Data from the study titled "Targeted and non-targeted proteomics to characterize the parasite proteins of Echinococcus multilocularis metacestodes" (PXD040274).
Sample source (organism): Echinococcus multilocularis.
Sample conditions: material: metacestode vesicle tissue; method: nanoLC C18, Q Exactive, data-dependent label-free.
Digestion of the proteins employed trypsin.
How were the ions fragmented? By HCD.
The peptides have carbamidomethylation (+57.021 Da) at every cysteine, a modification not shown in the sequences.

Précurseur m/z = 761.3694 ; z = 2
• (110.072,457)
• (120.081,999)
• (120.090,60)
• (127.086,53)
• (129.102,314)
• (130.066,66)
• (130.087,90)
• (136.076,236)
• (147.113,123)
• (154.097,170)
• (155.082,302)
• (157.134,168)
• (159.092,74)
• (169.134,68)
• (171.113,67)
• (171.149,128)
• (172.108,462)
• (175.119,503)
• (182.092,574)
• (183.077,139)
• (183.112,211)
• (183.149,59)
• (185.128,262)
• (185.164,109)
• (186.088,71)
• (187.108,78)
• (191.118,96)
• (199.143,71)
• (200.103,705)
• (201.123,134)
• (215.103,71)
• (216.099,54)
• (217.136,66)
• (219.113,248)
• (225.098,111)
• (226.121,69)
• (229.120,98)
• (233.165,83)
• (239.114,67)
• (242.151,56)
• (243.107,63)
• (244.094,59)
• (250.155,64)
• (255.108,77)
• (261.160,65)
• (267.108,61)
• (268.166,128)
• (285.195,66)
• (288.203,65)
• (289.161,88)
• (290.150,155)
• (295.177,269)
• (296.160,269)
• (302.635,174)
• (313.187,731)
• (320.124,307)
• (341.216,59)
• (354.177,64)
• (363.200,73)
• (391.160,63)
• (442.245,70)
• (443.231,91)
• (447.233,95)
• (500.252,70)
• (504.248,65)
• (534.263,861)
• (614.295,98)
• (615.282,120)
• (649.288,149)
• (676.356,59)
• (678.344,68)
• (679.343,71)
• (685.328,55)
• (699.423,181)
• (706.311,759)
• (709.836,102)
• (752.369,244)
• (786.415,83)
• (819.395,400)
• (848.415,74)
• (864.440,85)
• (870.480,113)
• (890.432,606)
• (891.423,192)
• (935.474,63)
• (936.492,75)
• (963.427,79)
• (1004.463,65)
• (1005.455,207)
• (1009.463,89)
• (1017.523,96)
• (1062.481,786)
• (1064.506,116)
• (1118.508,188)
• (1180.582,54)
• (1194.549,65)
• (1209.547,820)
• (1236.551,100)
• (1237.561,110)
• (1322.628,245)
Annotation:
* 175.12 = y1
* 289.16 = y2
* 447.23 = y4
* 534.26 = y5
* 649.29 = y6
* 706.31 = y7
* 819.40 = y8
* 890.43 = y9
* 1005.46 = y10
* 1062.48 = y11
* 1209.55 = y12
* 1322.63 = y13
* 200.10 = b2
* 313.19 = b3
* 182.09 = b2-H2O
* 183.08 = b2-NH3
* 295.18 = b3-H2O
* 296.16 = b3-NH3
* 442.25 = b4-H2O
* 443.23 = b4-NH3
* 500.25 = b5-NH3
* 614.30 = b6-H2O
* 615.28 = b6-NH3
* 685.33 = b7-H2O
* 172.11 = a2
* 285.20 = a3
* 752.37 = precursor-H2O^2
* 157.13 = internal AI-CO
* 171.11 = internal LG
* 185.13 = internal AI
* 216.10 = internal TN
* 233.17 = internal IF-CO
* 242.15 = internal ALG
* 244.09 = internal GDA
* 261.16 = internal IF
* 320.12 = internal FGD
* 391.16 = internal FGDA
* 120.08 = immonium F
Candidate peptides:
  QAIFGDALGDSGTNR (99%)
Precursor error: +1.5 ppm
Matched intensity: 63%
Cleavages seen: 12 of 14
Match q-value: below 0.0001
Taxon: Echinococcus multilocularis